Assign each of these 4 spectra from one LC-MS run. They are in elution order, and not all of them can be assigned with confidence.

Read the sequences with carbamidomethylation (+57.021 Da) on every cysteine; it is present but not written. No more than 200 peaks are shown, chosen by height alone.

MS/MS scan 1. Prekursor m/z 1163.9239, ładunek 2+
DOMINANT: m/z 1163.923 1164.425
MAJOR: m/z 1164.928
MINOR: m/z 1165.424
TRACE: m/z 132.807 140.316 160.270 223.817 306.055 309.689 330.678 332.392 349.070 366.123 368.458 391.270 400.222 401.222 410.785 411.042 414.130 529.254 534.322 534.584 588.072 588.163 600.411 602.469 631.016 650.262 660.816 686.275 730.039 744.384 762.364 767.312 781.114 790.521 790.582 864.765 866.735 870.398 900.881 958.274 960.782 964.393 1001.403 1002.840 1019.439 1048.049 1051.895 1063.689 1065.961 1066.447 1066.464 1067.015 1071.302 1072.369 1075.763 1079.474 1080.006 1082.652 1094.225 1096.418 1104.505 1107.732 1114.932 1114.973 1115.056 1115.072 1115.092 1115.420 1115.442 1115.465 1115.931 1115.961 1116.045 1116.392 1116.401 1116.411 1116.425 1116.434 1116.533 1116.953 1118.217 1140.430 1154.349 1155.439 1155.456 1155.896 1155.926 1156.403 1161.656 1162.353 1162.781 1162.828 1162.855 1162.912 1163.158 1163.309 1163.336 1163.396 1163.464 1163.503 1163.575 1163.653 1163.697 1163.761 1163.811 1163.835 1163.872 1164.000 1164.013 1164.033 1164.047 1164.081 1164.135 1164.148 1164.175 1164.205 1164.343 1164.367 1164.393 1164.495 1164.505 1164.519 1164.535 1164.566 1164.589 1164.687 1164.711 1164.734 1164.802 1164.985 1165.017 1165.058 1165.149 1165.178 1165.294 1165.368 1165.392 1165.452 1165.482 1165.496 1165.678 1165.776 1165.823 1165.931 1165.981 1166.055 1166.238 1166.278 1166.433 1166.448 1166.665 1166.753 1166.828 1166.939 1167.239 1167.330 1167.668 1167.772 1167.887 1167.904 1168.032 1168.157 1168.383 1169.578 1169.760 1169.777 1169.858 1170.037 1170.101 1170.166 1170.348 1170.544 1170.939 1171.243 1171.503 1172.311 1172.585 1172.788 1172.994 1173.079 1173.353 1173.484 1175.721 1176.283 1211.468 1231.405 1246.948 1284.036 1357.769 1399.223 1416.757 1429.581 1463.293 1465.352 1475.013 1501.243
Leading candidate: KGDVEGSQS[Phospho]QDEGEGSGES[Phospho]ER
Confidence in the match: 0.40
Runners-up: KGDVEGS[Phospho]QSQDEGEGSGES[Phospho]ER - 0.20; KGDVEGSQS[Phospho]QDEGEGS[Phospho]GESER - 0.15; KGDVEGS[Phospho]QSQDEGEGS[Phospho]GESER - 0.10
Observed mass: 2325.833 Da
Ions assigned for the leading candidate:
* 1163.923 = p²⁺
* 1114.932 = p-H3PO4²⁺
* 870.398 = b9-H3PO4
* 1211.468 = b11
* 400.222 = b4
* 1116.392 = y10
* 401.222 = b4 iso1

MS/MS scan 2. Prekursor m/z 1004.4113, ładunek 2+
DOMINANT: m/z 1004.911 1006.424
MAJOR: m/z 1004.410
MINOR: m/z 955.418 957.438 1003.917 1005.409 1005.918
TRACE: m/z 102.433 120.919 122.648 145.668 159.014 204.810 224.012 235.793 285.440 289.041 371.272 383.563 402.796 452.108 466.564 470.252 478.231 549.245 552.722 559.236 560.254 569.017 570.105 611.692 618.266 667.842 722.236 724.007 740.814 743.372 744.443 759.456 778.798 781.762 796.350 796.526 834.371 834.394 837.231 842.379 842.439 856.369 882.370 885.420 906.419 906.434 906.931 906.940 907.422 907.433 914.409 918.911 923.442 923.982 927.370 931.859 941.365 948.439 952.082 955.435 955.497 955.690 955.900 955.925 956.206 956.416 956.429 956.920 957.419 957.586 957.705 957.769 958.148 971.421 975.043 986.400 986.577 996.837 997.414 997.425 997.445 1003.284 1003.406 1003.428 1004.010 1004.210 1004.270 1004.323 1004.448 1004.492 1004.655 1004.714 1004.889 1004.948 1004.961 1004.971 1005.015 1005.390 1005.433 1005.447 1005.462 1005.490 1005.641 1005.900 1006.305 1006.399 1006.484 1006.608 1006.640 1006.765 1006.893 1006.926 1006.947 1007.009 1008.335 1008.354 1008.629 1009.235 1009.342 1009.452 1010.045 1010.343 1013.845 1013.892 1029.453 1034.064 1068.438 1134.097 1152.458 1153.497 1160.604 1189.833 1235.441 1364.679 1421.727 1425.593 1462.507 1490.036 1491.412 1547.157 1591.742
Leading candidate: TLTDEVNS[Phospho]PDS[Phospho]DRRDK
Confidence in the match: 0.80
Observed mass: 2006.808 Da
Ions assigned:
* 1004.410 = p²⁺
* 955.418 = p-H3PO4²⁺
* 882.370 = b15-H3PO4²⁺
* 560.254 = b5
* 856.369 = y6
* 1152.458 = b10
* 842.379 = b8-H3PO4
* 1235.441 = y9
* 1068.438 = y8

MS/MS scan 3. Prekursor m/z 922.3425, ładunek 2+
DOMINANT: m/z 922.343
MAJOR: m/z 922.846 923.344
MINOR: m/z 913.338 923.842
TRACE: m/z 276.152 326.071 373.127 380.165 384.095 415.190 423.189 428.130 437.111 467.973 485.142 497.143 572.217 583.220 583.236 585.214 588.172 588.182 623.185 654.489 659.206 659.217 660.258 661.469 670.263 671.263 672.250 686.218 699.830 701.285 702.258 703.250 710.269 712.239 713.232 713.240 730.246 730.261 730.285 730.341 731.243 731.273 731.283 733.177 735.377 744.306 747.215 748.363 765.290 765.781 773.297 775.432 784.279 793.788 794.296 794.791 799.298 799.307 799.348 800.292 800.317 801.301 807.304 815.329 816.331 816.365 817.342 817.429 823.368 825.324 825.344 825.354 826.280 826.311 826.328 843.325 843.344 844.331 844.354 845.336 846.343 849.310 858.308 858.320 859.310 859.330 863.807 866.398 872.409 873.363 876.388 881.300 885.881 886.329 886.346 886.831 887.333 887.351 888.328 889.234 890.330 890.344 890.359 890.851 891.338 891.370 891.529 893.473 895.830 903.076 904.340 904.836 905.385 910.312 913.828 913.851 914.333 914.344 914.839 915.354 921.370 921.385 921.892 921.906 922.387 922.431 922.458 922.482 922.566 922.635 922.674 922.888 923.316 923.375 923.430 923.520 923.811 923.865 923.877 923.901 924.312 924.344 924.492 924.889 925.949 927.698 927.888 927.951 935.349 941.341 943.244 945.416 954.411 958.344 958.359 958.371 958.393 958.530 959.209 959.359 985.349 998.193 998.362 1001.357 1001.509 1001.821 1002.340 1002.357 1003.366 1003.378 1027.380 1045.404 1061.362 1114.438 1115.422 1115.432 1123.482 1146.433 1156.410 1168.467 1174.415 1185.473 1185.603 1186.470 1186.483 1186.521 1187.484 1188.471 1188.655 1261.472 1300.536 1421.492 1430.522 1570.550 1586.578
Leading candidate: AGEGTY[Phospho]ALDSESCM[Oxidation]EK
Confidence in the match: 0.99
Theoretical neutral mass: 1842.6689 Da
Error: +0.8 ppm
Observed mass: 1842.670 Da
Stretches of unproven order: A1-G2, T5-Y6, E15-K16
Ions assigned:
* 922.343 = p²⁺
* 913.338 = p-H2O²⁺
* 843.325 = b8
* 913.828 = p-NH3²⁺
* 1001.357 = y8
* 730.246 = b7
* 958.359 = b9
* 890.344 = p-CH4SO²⁺
* 914.333 = p-NH3²⁺ iso1
* 583.220 = y4
* 793.788 = y13²⁺
* 659.206 = b6
* 890.851 = p-CH4SO²⁺ iso1
* 423.189 = y3
* 794.296 = y13²⁺ iso1
* 276.152 = y2
* 799.298 = y6
* 1114.438 = y9
* 886.329 = y7
* 1185.473 = y10
* 815.329 = a8
* 873.363 = p-H3PO4²⁺
* 1146.433 = a11
* 826.311 = y14-CH4SO²⁺
* 849.310 = y14-H2O²⁺
* 858.308 = y14²⁺
* 1186.470 = y10 iso1
* 765.290 = y12²⁺
* 914.839 = p-NH3²⁺ iso2
* 1186.483 = y10 iso1
* 1115.432 = y9 iso1
* 794.791 = y13²⁺ iso2
* 844.331 = b8 iso1
* 845.336 = b8 iso2
* 816.331 = a8 iso1
* 887.333 = y7 iso1
* 670.263 = y5
* 1045.404 = b10
* 712.239 = b7-H2O
* 846.343 = b8 iso3
* 1027.380 = b10-H2O
* 825.324 = b8-H2O
* 1168.467 = y10-NH3
* 1187.484 = y10 iso2
* 1586.578 = y13
* 671.263 = y5 iso1
* 1156.410 = b11-H2O
* 1261.472 = b12
* 1174.415 = b11
* 1421.492 = b13

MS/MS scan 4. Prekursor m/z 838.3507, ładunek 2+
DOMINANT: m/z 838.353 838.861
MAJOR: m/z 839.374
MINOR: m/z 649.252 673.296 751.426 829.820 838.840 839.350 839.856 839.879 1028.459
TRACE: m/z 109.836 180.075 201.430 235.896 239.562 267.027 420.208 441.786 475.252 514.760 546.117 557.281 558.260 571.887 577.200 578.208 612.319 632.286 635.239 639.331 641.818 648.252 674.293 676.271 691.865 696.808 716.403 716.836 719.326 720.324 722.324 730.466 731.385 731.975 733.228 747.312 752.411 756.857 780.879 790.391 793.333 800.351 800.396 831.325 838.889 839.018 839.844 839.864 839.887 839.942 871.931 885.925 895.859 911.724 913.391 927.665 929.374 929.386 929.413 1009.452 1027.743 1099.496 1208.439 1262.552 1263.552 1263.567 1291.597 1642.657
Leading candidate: Y[Phospho]GIYAVENEHMNR
Confidence in the match: 0.99
Theoretical neutral mass: 1674.6862 Da
Error: +0.4 ppm
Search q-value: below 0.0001
Observed mass: 1674.687 Da
Stretches of unproven order: G2-I3, N8-H10, M11-R13
Ions assigned:
* 838.353 = p²⁺
* 838.861 = p²⁺ iso1
* 1028.459 = y8
* 800.351 = y6
* 420.208 = y3
* 716.836 = y12²⁺
* 648.252 = b5
* 1262.552 = y10
* 1099.496 = y9
* 747.312 = b6
* 577.200 = b4
* 929.386 = y7
* 1263.567 = y10 iso1
* 1263.552 = y10 iso1

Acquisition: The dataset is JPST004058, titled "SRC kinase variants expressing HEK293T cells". Origin (species): Homo sapiens. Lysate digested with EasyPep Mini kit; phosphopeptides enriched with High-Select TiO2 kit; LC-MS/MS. The sample: strain: HEK293T; material: cell lysate; extract: TiO2 phosphopeptide enrichment. Peptides were produced with trypsin as the protease.